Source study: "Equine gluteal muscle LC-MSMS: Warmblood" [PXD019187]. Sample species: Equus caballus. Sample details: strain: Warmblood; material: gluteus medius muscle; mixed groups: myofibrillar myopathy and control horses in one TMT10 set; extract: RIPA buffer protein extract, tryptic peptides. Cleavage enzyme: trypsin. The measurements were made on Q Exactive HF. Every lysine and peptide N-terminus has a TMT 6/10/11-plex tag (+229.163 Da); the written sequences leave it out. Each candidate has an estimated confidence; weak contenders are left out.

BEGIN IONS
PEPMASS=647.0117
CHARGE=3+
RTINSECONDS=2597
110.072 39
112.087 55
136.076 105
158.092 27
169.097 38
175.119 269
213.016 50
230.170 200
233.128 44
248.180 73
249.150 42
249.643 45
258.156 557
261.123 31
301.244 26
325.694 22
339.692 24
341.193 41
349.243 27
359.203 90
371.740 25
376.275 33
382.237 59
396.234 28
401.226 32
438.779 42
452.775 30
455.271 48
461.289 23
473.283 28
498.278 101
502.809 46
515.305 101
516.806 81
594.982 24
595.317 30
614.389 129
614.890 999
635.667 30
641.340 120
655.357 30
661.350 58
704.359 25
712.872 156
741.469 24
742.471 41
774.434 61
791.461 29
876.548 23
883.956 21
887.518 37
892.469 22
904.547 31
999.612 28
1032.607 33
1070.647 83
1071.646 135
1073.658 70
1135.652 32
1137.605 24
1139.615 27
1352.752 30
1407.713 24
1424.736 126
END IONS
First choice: REYLLQYNDPSRR [fair, 65%] / RYELLQYNDPSRR [speculative, 35%]
Peak assignments (first sequence):
* 175.119 = y1
* 230.170 = tag ion
* 712.872 = b9++
* 1424.736 = b9
* 641.340 = p-NH3+++
* 136.076 = immonium Y
* 516.806 = b6++
* 774.434 = b4-NH3
* 661.350 = b3-NH3
* 112.087 = immonium R-NH3
* 341.193 = internal PSR
* 887.518 = b5-NH3
* 1032.607 = b6
* 401.226 = y3-NH3
* 904.547 = b5
* 452.775 = b5++
* 655.357 = b8++
* 791.461 = b4
* 396.234 = b4++
* 158.092 = y1-NH3
* 704.359 = b9-NH3++
* 1407.713 = b9-NH3
* 339.692 = b3++
* 876.548 = a5